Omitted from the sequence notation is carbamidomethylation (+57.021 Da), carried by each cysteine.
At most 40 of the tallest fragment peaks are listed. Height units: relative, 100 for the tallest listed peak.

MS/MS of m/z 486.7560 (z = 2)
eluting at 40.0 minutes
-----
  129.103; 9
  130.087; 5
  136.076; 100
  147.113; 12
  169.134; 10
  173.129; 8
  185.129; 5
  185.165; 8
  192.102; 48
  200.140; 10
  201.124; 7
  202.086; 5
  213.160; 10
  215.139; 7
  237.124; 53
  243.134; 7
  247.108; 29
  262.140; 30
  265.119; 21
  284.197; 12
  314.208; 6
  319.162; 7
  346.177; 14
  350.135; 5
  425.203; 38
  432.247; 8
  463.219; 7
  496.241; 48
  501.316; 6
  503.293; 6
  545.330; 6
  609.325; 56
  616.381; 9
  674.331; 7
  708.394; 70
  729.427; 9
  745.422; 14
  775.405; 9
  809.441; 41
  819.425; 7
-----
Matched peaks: 147.113 = y1, 262.140 = y2, 425.203 = y3, 496.241 = y4, 609.325 = y5, 708.394 = y6, 809.441 = y7, 265.119 = b2, 129.103 = y1-H2O, 130.087 = y1-NH3, 247.108 = b2-H2O, 346.177 = b3-H2O, 237.124 = a2, 173.129 = int TV-CO, 185.129 = int LA, 185.165 = int VL-CO, 201.124 = int TV, 213.160 = int VL, 284.197 = int VLA, 314.208 = int TVL, 350.135 = int AYD, 463.219 = int LAYD, 136.076 = Imm-Y
Likeliest peptide: YTVLAYDK (99%)
Modifications: none; Calculated monoisotopic mass: 971.4964 Da; Precursor mass error: +1.1 ppm; Intensity explained: 77%; Bond coverage: 7 of 7; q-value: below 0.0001; Neutral mass: 971.497 Da; Residues whose order the peaks leave open: none

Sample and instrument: The biological material was derived from Moorella thermoacetica ATCC 39073. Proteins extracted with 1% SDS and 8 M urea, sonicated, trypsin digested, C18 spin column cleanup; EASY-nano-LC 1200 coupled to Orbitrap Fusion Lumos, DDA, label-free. Sample conditions: strain: ATCC 39073. Cleavage enzyme: trypsin. The peptide ions were fragmented by HCD; the mass spectrometer was Orbitrap Fusion Lumos.